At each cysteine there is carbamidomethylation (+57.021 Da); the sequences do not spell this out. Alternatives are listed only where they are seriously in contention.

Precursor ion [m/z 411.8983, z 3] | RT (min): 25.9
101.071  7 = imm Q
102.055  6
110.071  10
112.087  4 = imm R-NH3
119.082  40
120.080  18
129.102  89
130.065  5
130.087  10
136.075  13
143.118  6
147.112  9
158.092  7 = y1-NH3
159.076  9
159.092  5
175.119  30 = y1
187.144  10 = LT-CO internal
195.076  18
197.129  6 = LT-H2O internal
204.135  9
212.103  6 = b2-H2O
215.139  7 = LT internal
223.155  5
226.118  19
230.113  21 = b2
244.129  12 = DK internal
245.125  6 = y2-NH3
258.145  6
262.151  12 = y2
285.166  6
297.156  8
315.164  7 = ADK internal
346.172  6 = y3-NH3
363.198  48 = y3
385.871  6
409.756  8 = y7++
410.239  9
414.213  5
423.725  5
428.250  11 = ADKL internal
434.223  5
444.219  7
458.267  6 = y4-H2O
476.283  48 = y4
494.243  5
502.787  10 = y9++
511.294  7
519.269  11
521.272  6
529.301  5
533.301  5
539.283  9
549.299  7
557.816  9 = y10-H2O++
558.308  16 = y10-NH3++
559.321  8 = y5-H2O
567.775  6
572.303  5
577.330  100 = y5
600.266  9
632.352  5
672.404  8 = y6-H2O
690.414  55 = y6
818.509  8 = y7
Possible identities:
1) TQADKLTLTSR (99%)
PTMs: none | Theoretical neutral mass: 1232.6725 Da | Precursor error: +0.5 ppm | Explained intensity: 54% | Backbone bonds with an ion: 8 of 10 | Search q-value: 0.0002 | Protein match: Ornithine aminotransferase (OAT, A0A3Q2LQ87) | Residues: 103-113 | Protein's organism: Equus caballus | Neutral mass: 1232.673 Da

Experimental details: Sample origin: Equus caballus. Embryo samples concentrated on 10K Amicon filters, short SDS-PAGE, in-gel reduction, alkylation, LysC and trypsin digestion; nano-LC on a 50 cm C18 EasySpray column coupled to a Q Exactive HF-X, data-dependent acquisition, MaxQuant analysis. Sample details: material: embryo (conceptus). Proteins were cut into peptides with trypsin. The spectra were recorded with HCD fragmentation.